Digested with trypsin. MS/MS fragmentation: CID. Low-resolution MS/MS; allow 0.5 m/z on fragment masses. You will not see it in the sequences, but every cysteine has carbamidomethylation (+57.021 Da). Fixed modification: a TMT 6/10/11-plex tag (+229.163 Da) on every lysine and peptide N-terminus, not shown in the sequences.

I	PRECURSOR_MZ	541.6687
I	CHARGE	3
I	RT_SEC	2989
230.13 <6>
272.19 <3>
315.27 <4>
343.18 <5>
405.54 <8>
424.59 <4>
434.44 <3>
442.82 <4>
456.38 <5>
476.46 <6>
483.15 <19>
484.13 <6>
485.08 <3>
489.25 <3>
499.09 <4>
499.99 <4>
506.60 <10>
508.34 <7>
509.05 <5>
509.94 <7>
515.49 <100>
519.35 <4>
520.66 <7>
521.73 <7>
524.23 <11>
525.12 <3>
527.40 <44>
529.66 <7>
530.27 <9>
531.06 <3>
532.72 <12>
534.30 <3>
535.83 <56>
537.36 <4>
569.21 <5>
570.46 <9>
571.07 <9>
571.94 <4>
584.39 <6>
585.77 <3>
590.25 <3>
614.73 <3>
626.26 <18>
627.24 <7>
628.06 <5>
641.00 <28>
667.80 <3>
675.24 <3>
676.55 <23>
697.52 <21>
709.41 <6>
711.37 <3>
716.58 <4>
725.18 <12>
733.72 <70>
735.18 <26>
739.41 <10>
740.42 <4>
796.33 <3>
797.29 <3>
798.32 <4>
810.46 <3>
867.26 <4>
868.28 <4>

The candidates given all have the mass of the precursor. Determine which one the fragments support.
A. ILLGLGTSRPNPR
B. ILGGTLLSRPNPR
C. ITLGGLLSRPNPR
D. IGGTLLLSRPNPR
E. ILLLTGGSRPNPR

Option A, ILLGLGTSRPNPR. Counting the matched b and y ions gives 16 for A, 12 for B, 11 for C, 8 for D and 11 for E.

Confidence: high
Matched peaks:
272.19,y2
315.27,a1
343.18,b1
442.82,y8(2+)
456.38,b2
483.15,y4
484.13,y4 M+1
527.40,y10(2+)
535.83,prec-H2O(3+)
569.21,b3
571.07,b9(2+)
584.39,y11(2+)
626.26,b4
627.24,b4 M+1
641.00,y12(2+)
676.55,b11(2+)
725.18,b12(2+)
739.41,b5
740.42,b5 M+1
796.33,b6